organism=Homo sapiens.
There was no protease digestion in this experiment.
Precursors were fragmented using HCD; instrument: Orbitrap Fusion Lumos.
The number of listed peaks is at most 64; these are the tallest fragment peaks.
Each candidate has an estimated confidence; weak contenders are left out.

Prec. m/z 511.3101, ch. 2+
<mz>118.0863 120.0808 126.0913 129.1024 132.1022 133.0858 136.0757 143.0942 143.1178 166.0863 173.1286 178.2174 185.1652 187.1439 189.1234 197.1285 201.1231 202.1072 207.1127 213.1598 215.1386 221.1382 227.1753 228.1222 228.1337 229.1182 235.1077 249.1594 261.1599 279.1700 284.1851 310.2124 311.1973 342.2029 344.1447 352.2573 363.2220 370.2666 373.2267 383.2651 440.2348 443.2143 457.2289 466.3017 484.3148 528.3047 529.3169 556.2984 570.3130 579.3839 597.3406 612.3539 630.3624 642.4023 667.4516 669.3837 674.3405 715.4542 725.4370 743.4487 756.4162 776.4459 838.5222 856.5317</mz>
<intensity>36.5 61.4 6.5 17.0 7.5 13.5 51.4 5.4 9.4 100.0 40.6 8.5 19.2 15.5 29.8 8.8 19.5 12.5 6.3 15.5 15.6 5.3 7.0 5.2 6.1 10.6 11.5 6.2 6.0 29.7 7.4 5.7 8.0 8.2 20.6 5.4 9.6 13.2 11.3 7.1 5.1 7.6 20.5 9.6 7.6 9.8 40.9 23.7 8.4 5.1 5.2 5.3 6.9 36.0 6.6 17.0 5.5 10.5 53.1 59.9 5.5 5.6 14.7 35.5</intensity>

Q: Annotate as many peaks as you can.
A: Imm-F at 120.0808, y1 at 166.0863, VL-CO internal at 185.1652, LT-CO internal at 187.1439, LT-H2O internal at 197.1285, b4-NH3^2 at 207.1127, VL internal at 213.1598, LT internal at 215.1386, y2-H2O at 261.1599, y2 at 279.1700, b7-H2O^2 at 363.2220, b3 at 373.2267, IGVL internal at 383.2651, b5 at 529.3169, b6 at 642.4023, a7 at 715.4542, b7-H2O at 725.4370, b7 at 743.4487, b8-H2O at 838.5222, b8 at 856.5317

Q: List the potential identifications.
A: KMIGVLTLF (99%)

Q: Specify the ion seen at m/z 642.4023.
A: Ion b6 is the peak at m/z 642.4023: the first 6 residues (KMIGVL), charge 1+.

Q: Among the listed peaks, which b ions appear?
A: b3, b5, b6, b7 and b8.

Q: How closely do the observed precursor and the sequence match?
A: Against the calculated m/z of 511.3094, the error is +1.4 ppm.

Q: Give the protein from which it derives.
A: Phosphatidylcholine translocator ABCB4 (ABCB4, P21439), residues 38 to 46.